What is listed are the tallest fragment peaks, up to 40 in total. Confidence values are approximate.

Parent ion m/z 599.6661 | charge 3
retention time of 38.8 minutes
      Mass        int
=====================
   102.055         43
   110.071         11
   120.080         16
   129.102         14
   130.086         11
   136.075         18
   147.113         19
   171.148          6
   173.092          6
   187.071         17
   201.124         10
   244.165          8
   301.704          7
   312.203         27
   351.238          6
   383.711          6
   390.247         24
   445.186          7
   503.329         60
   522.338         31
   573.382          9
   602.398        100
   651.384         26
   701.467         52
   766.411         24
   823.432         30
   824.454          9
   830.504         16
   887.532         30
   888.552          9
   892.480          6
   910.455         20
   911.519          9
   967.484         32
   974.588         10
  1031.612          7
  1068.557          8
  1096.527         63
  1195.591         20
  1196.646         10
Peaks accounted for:
147.113 → y1 +K
390.247 → y3 +SR
503.329 → y4 +L
602.398 → y5 +V
301.704 → y5(2+)
701.467 → y6 +V
351.238 → y6(2+)
830.504 → y7 +E
887.532 → y8 +G
312.203 → b2 +[Acetyl]-RI
522.338 → b4 +PI
651.384 → b5 +E
766.411 → b6 +D
383.711 → b6(2+)
823.432 → b7 +G
910.455 → b8 +S
967.484 → b9 +G
1096.527 → b10 +E
1195.591 → b11 +V
129.102 → y1-H2O
130.086 → y1-NH3
187.071 → int(GE)
201.124 → int(LS)
102.055 → imm E
First choice: [Acetyl]-RIPIEDGSGEVVLSRK - confident
Error: -1.5 ppm; Intensity explained: 82%; Cleavages seen: 12 of 15; Species: Homo sapiens; Neutral mass: 1795.976 Da

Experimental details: Species: Homo sapiens. For digestion, trypsin was used. Fragmentation type: HCD.